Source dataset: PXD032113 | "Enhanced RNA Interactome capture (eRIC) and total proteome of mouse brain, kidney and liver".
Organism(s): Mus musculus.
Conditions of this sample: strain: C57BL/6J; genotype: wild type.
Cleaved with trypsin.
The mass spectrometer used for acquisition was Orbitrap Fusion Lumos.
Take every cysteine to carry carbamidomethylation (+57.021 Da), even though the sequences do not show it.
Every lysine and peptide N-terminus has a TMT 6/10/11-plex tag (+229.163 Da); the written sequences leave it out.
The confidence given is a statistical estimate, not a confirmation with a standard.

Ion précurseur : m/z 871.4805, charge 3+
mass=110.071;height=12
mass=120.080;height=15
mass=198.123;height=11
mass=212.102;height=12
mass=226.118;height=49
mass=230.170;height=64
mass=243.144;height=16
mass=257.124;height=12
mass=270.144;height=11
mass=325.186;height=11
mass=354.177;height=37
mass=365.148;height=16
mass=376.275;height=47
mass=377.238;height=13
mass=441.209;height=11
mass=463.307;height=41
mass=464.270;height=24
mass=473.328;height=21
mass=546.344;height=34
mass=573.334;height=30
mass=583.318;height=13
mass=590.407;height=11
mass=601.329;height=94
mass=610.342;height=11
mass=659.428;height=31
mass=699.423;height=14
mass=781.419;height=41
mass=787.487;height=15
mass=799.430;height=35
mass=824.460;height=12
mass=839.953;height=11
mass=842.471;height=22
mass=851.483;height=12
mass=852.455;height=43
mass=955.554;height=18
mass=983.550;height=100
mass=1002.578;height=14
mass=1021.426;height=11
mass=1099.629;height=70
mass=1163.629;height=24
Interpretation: FSHPTALPQQLPSQQLM[+15.9949]SK (prob. 99%)
Modifications: oxidation on M17
Precursor error: -0.0 ppm
Explained intensity: 86%
Bond coverage: 10 of 18
Taxon: Mus musculus
Peak identities: Imm-H at 110.071; Imm-F at 120.080; int. PQ-CO at 198.123; int. PQ at 226.118; whole tag at 230.170; int. QQ at 257.124; int. PTA at 270.144; int. PQQ at 354.177; y_1 at 376.275; b_1 at 377.238; int. PSQQ at 441.209; y_2 at 463.307; b_2 at 464.270; y_3-CH4SO at 546.344; a_3 at 573.334; b_3-H2O at 583.318; b_3 at 601.329; y_3 at 610.342; y_4-CH4SO at 659.428; b_5-H2O at 781.419; y_5-CH4SO at 787.487; b_5 at 799.430; y_5 at 851.483; b_6-H2O at 852.455; a_7 at 955.554; b_7 at 983.550; y_7-CH4SO at 1002.578; y_8-CH4SO at 1099.629; y_8 at 1163.629